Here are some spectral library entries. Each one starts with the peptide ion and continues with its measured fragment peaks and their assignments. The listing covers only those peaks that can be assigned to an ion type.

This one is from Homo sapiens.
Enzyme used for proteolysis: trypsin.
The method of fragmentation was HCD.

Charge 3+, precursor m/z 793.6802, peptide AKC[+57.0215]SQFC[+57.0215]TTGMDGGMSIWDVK
101.072 14.5 "imm. Q"
104.053 37.0 "imm. M"
120.081 63.4 "imm. F"
129.103 100.0 "y(1)-H2O"
130.087 15.4 "y(1)-NH3"
133.044 24.6 "imm. C(cam)"
147.113 30.4 "y(1)"
159.092 19.0 "imm. W"
173.129 12.9 "SI-CO internal"
200.140 25.5 "b(2)"
201.123 13.2 "SI internal"
216.099 11.8 "SQ internal"
246.182 44.7 "y(2)"
302.113 11.9 "WD internal"
308.106 11.8 "FC[+57.0215] internal"
361.210 27.6 "y(3)"
376.129 14.4 "C[+57.0215]SQ internal"
502.229 11.4 "SIWD internal"
547.290 65.9 "y(4)"
562.241 11.7 "b(10)-H2O^2"
575.264 19.5 "b(5)"
660.374 23.7 "y(5)"
722.325 25.2 "b(6)"
747.409 68.4 "y(6)"
878.447 23.0 "y(7)"
882.358 16.3 "b(7)"
935.473 33.1 "y(8)"
992.484 78.0 "y(9)"
1107.517 97.2 "y(10)"
1141.477 19.8 "b(10)"
1238.560 11.6 "y(11)"
1295.579 43.0 "y(12)"
1396.620 12.3 "y(13)"
Reliability: firm, 99%